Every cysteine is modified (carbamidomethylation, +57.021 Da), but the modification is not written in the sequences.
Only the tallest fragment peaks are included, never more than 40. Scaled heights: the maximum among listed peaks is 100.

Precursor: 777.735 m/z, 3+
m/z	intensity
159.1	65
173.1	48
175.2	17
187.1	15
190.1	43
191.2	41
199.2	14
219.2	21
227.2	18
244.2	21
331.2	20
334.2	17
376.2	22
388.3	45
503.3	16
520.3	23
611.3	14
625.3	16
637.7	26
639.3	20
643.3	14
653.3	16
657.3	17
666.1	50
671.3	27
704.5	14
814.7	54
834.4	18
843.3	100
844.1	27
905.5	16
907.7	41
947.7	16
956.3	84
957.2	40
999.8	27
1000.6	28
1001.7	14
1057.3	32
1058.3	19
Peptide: AFDSPEGPSIGGPFSLIGVDGRR
ID confidence: 99%
Modifications: none
Monoisotopic mass: 2330.1655 Da
Share of listed intensity explained: 50%
Bond coverage: 11 of 22
From protein: Electon transport protein SCO1/SCO2, putative (Tb09.160.1140, Q38FS2)
Position in protein: 105-127
Organism: Trypanosoma brucei
Neutral mass: 2330.183 Da
Residues whose order the peaks leave open: A1-F2, P8-I10, G11-V19
Ions assigned: y1 (175.2); y2 (331.2); y3 (388.3); y4 (503.3); y13²⁺ (666.1); y16²⁺ (814.7); y17²⁺ (843.3); y18²⁺ (907.7); y19²⁺ (956.3); y20²⁺ (999.8); y21²⁺ (1057.3); b2 (219.2); b3 (334.2); b7 (704.5); b14-H2O²⁺ (671.3); y12²⁺ or y19³⁺ (637.7)

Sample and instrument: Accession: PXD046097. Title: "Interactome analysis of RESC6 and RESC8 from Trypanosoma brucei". The material is from Trypanosoma brucei. The sample: strain: procyclic form 29-13; material: mitochondrial extract; extract: streptavidin pulldown of biotinylated proteins; genotype: RESC8-TurboID, RESC14 RNAi. The digesting enzyme was trypsin. Fragment spectra were generated by HCD and measured on Orbitrap Fusion Lumos. Fragments were measured at unit resolution, so match them within 0.5 m/z.